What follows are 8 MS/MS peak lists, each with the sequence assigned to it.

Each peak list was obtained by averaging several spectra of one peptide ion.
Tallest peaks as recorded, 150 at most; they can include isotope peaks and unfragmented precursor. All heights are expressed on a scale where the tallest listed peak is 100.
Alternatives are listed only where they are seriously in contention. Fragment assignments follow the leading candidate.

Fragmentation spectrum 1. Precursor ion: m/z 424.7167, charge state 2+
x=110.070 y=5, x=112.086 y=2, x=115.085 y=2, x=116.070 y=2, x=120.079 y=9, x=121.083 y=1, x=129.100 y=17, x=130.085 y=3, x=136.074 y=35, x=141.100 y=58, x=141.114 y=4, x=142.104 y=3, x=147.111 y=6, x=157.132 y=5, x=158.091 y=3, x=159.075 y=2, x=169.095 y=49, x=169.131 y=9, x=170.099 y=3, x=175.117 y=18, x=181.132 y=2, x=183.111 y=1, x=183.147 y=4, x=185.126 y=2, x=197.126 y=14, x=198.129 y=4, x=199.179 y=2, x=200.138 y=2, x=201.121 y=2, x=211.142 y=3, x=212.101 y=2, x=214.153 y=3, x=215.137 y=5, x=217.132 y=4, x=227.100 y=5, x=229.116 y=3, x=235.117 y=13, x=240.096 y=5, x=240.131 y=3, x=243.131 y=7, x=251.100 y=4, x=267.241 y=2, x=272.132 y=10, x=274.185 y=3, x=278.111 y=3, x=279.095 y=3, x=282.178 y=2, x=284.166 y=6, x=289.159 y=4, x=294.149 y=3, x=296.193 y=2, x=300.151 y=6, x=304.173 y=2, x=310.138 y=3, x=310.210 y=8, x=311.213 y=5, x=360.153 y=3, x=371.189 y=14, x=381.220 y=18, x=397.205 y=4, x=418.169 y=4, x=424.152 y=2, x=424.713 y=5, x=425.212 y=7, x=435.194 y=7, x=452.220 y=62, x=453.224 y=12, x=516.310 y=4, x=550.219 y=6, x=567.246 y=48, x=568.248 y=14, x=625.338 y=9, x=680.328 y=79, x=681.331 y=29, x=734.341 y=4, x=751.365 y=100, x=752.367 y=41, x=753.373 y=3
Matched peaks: y1 +R 175.117, y2 +N 289.159, y3 +Y 452.220, y4 +D 567.246, y5 +I 680.328, y6 +A 751.365, b2 +PA 169.095, b3 +I 282.178, b4 +D 397.205, y1-NH3 158.091, y2-NH3 272.132, y3-NH3 435.194, y4-NH3 550.219, y6-NH3 734.341, a2 141.100, parent^2+ 424.713, int. AI-CO 157.132, int. AI 185.126, int. ID-CO 201.121, int. ID 229.116, int. DY-CO 251.100, int. YN 278.111, int. DY 279.095, int. AID 300.151, R-NH3 immonium 112.086, Y immonium 136.074, a2 isotope 142.104, b2 isotope 170.099, y3 isotope 453.224, y4 isotope 568.248, y5 isotope 681.331, y6 isotope 752.367, y6 2nd isotope 753.373
Putative IDs:
1. PAIDYNR [99%]

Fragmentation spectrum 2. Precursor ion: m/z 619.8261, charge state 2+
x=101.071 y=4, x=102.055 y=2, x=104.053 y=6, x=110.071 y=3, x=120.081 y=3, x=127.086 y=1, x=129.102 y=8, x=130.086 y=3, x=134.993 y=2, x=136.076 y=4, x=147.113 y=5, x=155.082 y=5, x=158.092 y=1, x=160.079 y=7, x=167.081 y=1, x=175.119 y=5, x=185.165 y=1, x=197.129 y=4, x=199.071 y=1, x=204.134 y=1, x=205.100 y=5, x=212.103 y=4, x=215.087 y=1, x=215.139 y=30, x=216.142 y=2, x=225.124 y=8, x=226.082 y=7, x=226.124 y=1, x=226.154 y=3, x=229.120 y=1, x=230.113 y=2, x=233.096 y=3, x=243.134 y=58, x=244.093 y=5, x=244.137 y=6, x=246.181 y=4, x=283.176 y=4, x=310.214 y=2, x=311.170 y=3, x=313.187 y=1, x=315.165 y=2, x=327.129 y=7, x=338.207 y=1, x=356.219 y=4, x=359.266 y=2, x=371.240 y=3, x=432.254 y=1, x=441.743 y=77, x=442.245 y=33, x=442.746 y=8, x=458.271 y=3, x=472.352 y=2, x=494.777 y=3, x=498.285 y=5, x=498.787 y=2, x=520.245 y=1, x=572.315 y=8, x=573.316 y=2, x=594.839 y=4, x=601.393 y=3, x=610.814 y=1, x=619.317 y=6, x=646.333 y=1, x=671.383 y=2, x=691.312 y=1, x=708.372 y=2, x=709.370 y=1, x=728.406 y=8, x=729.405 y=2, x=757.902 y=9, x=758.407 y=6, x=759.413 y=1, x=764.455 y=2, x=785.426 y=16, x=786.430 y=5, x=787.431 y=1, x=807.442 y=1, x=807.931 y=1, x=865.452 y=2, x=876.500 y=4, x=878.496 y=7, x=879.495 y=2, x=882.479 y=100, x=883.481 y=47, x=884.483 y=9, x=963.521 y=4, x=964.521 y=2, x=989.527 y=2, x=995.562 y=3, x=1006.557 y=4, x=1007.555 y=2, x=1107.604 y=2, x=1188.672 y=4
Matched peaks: y1 +K 147.113, y2 +V 246.181, y3 +I 359.266, y4 +L 472.352, y5 +E 601.393, y6 +Y 764.455, y7 +N 878.496, y8 +Q 1006.557, y9 +T 1107.604, b2 +MT 233.096, y1-H2O 129.102, y1-NH3 130.086, y8-NH3 989.527, y8-H2O^2+ 494.777, b2-H2O 215.087, a2 205.100, parent-H2O^2+ 610.814, Q immonium 101.071, E immonium 102.055, M immonium 104.053, Y immonium 136.076, y7 isotope 879.495, y8 isotope 1007.555
Putative IDs:
1. MTQNYELIVK [90%]

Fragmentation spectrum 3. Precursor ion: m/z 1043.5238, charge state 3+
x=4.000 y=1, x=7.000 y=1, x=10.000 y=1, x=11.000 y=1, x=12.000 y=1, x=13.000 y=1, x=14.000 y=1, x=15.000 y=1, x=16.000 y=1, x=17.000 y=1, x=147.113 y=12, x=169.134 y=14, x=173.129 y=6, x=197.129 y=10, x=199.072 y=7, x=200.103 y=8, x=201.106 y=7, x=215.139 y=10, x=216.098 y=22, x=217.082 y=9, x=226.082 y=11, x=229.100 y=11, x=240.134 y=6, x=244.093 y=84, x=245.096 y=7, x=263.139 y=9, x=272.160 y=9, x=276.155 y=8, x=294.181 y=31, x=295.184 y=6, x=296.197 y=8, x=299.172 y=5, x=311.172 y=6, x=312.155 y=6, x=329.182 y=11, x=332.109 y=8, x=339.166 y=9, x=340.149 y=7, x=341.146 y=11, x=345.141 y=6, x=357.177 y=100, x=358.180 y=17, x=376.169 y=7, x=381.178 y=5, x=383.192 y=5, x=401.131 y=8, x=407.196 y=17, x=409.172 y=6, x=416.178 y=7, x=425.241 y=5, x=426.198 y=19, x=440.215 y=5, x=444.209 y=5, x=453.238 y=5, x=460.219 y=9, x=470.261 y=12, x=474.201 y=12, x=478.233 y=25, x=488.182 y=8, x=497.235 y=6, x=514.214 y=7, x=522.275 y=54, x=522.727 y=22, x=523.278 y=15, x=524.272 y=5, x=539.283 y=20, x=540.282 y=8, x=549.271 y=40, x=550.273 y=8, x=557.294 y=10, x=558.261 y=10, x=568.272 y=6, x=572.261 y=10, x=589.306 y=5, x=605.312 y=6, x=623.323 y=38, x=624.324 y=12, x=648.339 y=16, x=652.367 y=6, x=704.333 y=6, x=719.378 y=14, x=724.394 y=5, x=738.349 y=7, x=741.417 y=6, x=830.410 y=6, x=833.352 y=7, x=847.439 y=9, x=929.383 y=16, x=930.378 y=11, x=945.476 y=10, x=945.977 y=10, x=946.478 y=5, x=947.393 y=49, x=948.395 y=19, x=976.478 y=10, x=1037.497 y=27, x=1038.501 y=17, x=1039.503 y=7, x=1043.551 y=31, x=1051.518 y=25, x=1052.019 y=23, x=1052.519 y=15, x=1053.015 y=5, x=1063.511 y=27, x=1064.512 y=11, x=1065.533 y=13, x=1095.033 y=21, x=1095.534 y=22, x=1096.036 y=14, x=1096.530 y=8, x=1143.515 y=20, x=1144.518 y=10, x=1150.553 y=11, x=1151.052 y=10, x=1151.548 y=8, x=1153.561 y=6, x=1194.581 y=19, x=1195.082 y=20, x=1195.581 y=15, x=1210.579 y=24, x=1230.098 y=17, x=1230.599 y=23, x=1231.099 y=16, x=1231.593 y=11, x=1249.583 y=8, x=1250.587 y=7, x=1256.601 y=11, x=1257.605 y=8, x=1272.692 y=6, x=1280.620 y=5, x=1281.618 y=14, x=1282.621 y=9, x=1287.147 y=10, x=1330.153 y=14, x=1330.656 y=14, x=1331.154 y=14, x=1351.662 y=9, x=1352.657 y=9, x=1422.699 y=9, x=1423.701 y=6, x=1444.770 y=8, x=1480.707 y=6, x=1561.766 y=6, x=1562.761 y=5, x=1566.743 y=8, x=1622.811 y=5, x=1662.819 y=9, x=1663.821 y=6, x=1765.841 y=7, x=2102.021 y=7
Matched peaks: y1 +K 147.113, y2 +F 294.181, y4 +PM 522.275, y5 +T 623.323, y6 +D 738.349, y9 +GLE 1037.497, y11 +PN(deam) 1249.583, y14 +GVR 1561.766, y15 +T 1662.819, y17^2+ +QV 945.476, y19 +PN(deam) 2102.021, y19^2+ 1051.518, y20^2+ +S 1095.033, y22^2+ +AQ 1194.581, y23^2+ +A 1230.098, y25^2+ +SL 1330.153, b2 +NE 244.093, b3 +L 357.177, b4 +L 470.261, b5 +S 557.294, b7 +LA 741.417, y5-H2O 605.312, y21-NH3^2+ 1150.553, b2-H2O 226.082, b3-H2O 339.166, b3-NH3 340.149, b4-NH3 453.238, b5-H2O 539.283, b6-H2O 652.367, b7-NH3 724.394, a2 216.098, a3 329.182, int. DT-H2O 199.072, int. AQ 200.103, int. PM-CO 201.106, int. DT 217.082, int. PM 229.100, int. SLA 272.160, int. PN(deam)Q 341.146, int. PMF 376.169, int. PN(deam)GL 383.192, int. PN(deam)QV 440.215, int. N(deam)QVT 444.209, b2 isotope 245.096, y2 isotope 295.184, b3 isotope 358.180, y4 isotope 523.278, y4 2nd isotope 524.272, b5-H2O isotope 540.282, y5 isotope 624.324, y17^2+ isotope 945.977, y17^2+ 2nd isotope 946.478, y9 isotope 1038.501, y9 2nd isotope 1039.503, y19^2+ isotope 1052.019, y19^2+ 2nd isotope 1052.519, y19^2+ 3rd isotope 1053.015, y20^2+ isotope 1095.534, y20^2+ 2nd isotope 1096.036, y20^2+ 3rd isotope 1096.530, y21-NH3^2+ isotope 1151.052, y21-NH3^2+ 2nd isotope 1151.548, y22^2+ isotope 1195.082, y22^2+ 2nd isotope 1195.581, y23^2+ isotope 1230.599, y23^2+ 2nd isotope 1231.099, y23^2+ 3rd isotope 1231.593, y11 isotope 1250.587, y25^2+ isotope 1330.656, y25^2+ 2nd isotope 1331.154, y14 isotope 1562.761, y15 isotope 1663.821
Putative IDs:
1. NELLSLAAQSPN(deam)QVTGVRPN(deam)GLEDTPMFK [99%]

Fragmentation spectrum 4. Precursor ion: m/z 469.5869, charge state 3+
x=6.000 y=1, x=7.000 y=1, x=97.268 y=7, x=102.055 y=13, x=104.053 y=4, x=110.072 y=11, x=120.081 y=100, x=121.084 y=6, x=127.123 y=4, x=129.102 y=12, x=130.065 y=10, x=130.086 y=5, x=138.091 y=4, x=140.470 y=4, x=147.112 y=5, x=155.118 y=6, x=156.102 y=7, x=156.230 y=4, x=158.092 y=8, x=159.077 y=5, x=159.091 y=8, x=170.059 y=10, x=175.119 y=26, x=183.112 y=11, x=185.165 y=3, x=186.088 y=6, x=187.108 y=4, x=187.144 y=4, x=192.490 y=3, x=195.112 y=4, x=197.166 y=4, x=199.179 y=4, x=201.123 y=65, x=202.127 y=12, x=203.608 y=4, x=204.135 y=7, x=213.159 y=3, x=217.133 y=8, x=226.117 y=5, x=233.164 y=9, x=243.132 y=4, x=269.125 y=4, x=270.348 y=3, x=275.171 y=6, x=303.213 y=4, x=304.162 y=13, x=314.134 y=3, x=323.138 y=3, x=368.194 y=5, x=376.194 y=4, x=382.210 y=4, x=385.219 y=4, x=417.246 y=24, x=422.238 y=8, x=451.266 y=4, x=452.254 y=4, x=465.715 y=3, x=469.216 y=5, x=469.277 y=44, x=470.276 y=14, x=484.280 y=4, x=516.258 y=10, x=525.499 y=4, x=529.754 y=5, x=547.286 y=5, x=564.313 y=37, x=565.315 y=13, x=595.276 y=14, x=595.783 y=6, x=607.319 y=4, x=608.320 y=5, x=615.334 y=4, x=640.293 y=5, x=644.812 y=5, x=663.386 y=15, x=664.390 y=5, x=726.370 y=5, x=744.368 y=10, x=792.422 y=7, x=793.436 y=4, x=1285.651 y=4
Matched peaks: y1 +R 175.119, y2 +E 304.162, y3 +L 417.246, y4 +F 564.313, y5 +V 663.386, y6 +E 792.422, y9^2+ +AMV 547.286, b2 +NA 186.088, b4 +KA 385.219, b5 +M 516.258, b6 +V 615.334, b7 +E 744.368, b4-NH3 368.194, b7-H2O 726.370, b11-NH3^2+ 608.320, a2 158.092, int. LE 243.132, E immonium 102.055, M immonium 104.053, F immonium 120.081, F immonium isotope 121.084, y4 isotope 565.315, y5 isotope 664.390, y6 isotope 793.436
Putative IDs:
1. NAKAMVEVFLER [99%]

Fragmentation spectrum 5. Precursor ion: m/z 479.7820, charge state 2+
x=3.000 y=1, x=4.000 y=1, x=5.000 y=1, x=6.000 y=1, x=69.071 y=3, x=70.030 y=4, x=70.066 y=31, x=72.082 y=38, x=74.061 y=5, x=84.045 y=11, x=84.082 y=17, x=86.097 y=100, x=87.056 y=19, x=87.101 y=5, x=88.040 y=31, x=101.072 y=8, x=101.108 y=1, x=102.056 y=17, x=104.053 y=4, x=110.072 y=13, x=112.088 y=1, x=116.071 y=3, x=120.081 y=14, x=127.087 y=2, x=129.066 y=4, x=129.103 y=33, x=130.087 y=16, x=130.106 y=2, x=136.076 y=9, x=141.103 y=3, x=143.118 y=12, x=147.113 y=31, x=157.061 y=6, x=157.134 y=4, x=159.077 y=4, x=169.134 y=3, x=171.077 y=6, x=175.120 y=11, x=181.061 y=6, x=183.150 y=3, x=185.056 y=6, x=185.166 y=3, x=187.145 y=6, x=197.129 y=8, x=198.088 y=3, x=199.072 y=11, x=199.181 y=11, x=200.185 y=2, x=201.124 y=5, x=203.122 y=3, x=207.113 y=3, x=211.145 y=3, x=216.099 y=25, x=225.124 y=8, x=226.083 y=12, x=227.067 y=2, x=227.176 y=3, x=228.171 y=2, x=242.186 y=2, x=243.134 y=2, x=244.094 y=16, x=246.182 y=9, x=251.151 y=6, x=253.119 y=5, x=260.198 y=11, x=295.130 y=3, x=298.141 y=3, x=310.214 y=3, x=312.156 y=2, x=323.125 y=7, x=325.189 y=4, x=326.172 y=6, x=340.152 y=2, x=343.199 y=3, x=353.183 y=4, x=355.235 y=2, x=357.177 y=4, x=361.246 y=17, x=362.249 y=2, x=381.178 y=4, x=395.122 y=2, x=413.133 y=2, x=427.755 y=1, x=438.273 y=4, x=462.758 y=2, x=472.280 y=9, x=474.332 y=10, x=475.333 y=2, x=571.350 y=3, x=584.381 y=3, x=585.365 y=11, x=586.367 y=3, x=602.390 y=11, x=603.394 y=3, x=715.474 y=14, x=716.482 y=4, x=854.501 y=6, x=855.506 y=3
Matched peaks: y1 +K 147.113, y2 +L 260.198, y3 +T 361.246, y4 +I 474.332, y5 +Q 602.390, y6 +L 715.474, b2 +NE 244.094, b3 +L 357.177, y1-H2O 129.103, y1-NH3 130.087, y2-H2O 242.186, y5-H2O 584.381, y5-NH3 585.365, b2-H2O 226.083, b2-NH3 227.067, b3-NH3 340.152, a1 87.056, a2 216.099, int. QIT-H2O 325.189, int. QIT 343.199, int. LQI 355.235, T immonium 74.061, E-H2O immonium 84.045, K-NH3 immonium 84.082, L/I immonium 86.097, Q immonium 101.072, K immonium 101.108, E immonium 102.056, L/I immonium isotope 87.101, y1-H2O isotope 130.106, y3 isotope 362.249, y4 isotope 475.333, y5-NH3 isotope 586.367, y5 isotope 603.394, y6 isotope 716.482
Putative IDs:
1. NELQITLK [99%]

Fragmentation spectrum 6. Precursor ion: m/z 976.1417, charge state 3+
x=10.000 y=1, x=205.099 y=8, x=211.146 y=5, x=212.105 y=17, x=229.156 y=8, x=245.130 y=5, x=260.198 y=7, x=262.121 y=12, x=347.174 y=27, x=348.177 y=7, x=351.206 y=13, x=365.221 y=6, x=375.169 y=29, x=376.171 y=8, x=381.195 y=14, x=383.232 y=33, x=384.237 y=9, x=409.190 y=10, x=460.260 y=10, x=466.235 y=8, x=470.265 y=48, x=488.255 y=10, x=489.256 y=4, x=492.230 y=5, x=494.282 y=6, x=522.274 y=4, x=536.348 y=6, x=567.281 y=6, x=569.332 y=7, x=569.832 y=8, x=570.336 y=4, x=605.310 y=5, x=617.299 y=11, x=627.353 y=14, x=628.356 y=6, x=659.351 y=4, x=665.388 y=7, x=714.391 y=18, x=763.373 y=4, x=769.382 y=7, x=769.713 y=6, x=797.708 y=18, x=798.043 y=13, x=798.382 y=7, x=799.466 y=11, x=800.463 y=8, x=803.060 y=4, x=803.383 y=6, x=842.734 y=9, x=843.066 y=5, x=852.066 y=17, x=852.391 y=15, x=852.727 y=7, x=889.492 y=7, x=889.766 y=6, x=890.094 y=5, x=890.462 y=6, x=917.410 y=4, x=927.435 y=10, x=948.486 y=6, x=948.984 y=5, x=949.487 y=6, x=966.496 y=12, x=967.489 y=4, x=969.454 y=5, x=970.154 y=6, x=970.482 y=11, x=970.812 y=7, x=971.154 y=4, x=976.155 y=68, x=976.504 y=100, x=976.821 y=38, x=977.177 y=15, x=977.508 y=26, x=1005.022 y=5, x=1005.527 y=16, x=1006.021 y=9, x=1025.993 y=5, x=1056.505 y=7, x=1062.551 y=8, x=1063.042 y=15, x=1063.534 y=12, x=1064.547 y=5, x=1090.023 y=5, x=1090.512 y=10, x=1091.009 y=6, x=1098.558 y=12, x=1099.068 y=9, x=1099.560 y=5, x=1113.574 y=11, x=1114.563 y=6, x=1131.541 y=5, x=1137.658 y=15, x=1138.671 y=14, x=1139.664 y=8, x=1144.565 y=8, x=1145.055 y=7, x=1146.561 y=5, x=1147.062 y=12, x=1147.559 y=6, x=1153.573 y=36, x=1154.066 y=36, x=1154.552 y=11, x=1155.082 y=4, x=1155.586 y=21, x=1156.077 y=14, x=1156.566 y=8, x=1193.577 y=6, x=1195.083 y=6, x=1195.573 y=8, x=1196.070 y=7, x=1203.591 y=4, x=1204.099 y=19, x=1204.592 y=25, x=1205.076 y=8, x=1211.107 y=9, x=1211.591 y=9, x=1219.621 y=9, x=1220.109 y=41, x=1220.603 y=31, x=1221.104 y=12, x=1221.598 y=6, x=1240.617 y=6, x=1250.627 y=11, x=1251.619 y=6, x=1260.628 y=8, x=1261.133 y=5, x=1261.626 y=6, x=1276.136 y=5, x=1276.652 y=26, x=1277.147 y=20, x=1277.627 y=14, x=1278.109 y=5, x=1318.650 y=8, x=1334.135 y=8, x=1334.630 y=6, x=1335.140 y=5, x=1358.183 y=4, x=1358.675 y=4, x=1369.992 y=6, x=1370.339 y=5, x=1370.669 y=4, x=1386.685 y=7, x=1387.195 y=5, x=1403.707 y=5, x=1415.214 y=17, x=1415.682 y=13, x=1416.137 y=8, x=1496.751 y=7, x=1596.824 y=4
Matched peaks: y2 +IK 260.198, y4 +YL 536.348, y5 +E 665.388, y16^2+ 948.486, y17^2+ +L 1005.022, y18^2+ +D 1062.551, y20^2+ +N(deam)A 1155.586, y21^2+ +E 1220.109, y22^2+ +I 1276.652, y23^2+ +Y 1358.183, y24^2+ +G 1386.685, y25^2+ +G 1415.214, b3 +PGG 212.105, b4 +Y 375.169, b5 +I 488.255, b6 +E 617.299, b8 +N(deam)A 803.383, b21^2+ 1131.541, b23^2+ +EY 1277.627, b24^2+ +L 1334.135, y6-NH3 763.373, y20-H2O^2+ 1146.561, y20-NH3^2+ 1147.062, y21-H2O^2+ 1211.107, y21-NH3^2+ 1211.591, a4 347.174, a5 460.260, parent-H2O^3+ 970.154, parent^3+ 976.155, a4 isotope 348.177, b4 isotope 376.171, b5 isotope 489.256, y16^2+ isotope 948.984, y16^2+ 2nd isotope 949.487, parent-H2O^3+ isotope 970.482, parent-H2O^3+ 2nd isotope 970.812, parent-H2O^3+ 3rd isotope 971.154, parent^3+ isotope 976.504, y18^2+ isotope 1063.042, y18^2+ 2nd isotope 1063.534, y20-NH3^2+ isotope 1147.559, y20^2+ isotope 1156.077, y20^2+ 2nd isotope 1156.566, y21^2+ isotope 1220.603, y21^2+ 2nd isotope 1221.104, y21^2+ 3rd isotope 1221.598, y22^2+ isotope 1277.147, b23^2+ isotope 1278.109, b24^2+ isotope 1334.630, b24^2+ 2nd isotope 1335.140, y23^2+ isotope 1358.675, y24^2+ isotope 1387.195
Putative IDs:
1. PGGYIEN(deam)ADLSSYRPITSHSDEYLIK [90%]

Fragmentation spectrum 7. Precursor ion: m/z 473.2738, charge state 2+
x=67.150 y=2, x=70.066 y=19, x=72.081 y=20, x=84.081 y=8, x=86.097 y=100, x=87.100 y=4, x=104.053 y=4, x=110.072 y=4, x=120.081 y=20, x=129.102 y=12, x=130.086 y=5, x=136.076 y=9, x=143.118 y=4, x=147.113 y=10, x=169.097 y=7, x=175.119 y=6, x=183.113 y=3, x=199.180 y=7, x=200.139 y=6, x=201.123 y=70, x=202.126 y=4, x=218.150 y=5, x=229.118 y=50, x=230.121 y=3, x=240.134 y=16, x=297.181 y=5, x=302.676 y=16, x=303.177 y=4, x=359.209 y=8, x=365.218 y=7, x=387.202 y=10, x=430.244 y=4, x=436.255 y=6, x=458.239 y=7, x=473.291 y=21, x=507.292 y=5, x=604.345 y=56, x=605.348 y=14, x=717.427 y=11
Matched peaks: y1 +K 147.113, y2 +A 218.150, y3 +F 365.218, y4 +A 436.255, y5 +A 507.292, y6 +P 604.345, y6^2+ 302.676, y7 +L 717.427, b2 +N(deam)L 229.118, y1-H2O 129.102, y1-NH3 130.086, y2-H2O 200.139, a2 201.123, int. PA 169.097, int. PAA 240.134, int. PAAF 387.202, int. PAAFA 458.239, P immonium 70.066, K-NH3 immonium 84.081, L/I immonium 86.097, F immonium 120.081, L/I immonium isotope 87.100, a2 isotope 202.126, b2 isotope 230.121, y6^2+ isotope 303.177, y6 isotope 605.348
Putative IDs:
1. N(deam)LLPAAFAK [99%]

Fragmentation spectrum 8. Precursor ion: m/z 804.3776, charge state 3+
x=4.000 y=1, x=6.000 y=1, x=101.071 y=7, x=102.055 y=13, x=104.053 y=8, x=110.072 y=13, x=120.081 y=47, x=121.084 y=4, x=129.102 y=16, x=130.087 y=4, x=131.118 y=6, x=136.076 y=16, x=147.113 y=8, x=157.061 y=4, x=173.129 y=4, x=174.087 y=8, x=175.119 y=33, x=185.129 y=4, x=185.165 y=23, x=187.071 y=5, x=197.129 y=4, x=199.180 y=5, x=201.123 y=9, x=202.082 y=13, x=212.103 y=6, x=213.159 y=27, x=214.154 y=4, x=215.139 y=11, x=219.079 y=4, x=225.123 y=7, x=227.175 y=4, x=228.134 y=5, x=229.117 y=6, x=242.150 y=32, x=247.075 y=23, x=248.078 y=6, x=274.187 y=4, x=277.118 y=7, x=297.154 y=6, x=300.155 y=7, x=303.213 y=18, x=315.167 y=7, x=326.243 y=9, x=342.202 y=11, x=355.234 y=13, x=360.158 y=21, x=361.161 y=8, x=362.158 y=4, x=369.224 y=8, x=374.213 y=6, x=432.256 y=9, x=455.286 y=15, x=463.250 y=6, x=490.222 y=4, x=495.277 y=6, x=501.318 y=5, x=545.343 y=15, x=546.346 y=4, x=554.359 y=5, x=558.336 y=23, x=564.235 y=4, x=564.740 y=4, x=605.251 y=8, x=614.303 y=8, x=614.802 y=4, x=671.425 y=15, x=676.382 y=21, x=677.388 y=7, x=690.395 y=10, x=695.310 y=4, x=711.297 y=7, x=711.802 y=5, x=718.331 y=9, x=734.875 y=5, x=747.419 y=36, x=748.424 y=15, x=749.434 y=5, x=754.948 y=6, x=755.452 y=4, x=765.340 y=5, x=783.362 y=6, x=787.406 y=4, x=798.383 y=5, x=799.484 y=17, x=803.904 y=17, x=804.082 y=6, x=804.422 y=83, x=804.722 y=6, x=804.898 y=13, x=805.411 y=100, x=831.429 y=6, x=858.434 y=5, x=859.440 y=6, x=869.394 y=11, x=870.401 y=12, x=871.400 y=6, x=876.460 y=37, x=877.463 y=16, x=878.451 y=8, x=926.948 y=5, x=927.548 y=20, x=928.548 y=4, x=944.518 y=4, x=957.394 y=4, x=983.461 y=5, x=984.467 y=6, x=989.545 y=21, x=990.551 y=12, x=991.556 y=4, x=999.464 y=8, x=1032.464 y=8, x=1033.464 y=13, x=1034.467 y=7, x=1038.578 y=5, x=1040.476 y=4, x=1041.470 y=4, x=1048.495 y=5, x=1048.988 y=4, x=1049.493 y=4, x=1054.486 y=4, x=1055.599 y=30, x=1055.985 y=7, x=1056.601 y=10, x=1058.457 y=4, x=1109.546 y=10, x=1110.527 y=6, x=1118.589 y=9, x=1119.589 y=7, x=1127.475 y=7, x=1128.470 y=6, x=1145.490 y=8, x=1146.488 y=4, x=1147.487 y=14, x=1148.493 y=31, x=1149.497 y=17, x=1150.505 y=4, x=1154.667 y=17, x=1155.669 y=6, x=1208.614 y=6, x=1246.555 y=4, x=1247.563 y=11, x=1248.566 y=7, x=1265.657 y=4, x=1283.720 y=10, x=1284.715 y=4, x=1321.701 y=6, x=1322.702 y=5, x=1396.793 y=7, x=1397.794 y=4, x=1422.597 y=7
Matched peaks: y1 +R 175.119, y2 +K 303.213, y3 +E 432.256, y4 +L 545.343, y5 +M 676.382, y6 +A 747.419, y6^2+ 374.213, y7 +E 876.460, y8 +L 989.545, y8^2+ 495.277, y9 +E 1118.589, y10 +F 1265.657, y15^2+ 926.948, y16^2+ +N(deam) 984.467, b2 +NS 202.082, b3 +I 315.167, y7-NH3 859.440, y17-NH3^2+ 1040.476, b3-H2O 297.154, a2 174.087, E immonium 102.055, M immonium 104.053, H immonium 110.072, F immonium 120.081, F immonium isotope 121.084, y4 isotope 546.346, y5 isotope 677.388, y6 isotope 748.424, y6 2nd isotope 749.434, y7 isotope 877.463, y8 isotope 990.551, y8 2nd isotope 991.556, y9 isotope 1119.589
Putative IDs:
1. NSIEN(deam)HFDTSFELEAMLEKR [99%]

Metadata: Organism(s): Escherichia coli. Fragmentation was carried out by HCD.